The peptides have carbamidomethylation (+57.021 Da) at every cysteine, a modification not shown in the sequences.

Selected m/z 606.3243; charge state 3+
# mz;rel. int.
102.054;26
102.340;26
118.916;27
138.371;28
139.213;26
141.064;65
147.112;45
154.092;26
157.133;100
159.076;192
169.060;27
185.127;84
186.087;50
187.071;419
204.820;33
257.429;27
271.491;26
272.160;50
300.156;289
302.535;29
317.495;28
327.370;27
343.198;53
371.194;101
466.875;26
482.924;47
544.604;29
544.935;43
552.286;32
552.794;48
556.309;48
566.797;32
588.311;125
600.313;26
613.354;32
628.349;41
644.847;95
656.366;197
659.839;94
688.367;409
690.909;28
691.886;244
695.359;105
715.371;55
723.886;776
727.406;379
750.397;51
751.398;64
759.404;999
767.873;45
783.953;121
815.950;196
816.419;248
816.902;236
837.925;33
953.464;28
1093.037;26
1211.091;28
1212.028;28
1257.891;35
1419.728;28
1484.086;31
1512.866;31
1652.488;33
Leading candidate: GEIAASIATHM[+15.9949]RPYRK (confidence 0.99)
PTMs: oxidation on M11; Chemical formula: C78H129N25O23S; Theoretical neutral mass: 1815.9414 Da; Bond coverage: 8 of 15; Protein: Protein SCO1 homolog, mitochondrial (SCO1, O75880); Residues: 284-299; Protein's organism: Homo sapiens; Observed mass: 1815.951 Da; Order not fixed by the main ion series: G1-E2, T9-R15
Annotation: 102.054 is imm. E, 147.112 is y(1), 157.133 is internal IA-28, 159.076 is a(2), 169.060 is b(2)-18, 185.127 is internal IA, 187.071 is b(2), 272.160 is a(3), 300.156 is b(3), 343.198 is a(4), 371.194 is b(4), 552.794 is y(8)^2, 556.309 is y(9)-64^2, 588.311 is y(9)^2, 600.313 is parent-18^3, 644.847 is y(10)^2, 656.366 is y(11)-64^2, 688.367 is y(11)^2, 691.886 is y(12)-64^2, 715.371 is y(12)-17^2, 723.886 is y(12)^2, 727.406 is y(13)-64^2, 750.397 is y(13)-18^2, 759.404 is y(13)^2, 815.950 is y(14)^2

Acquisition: The material is from Homo sapiens. Enzyme used for proteolysis: trypsin. Fragmentation = HCD.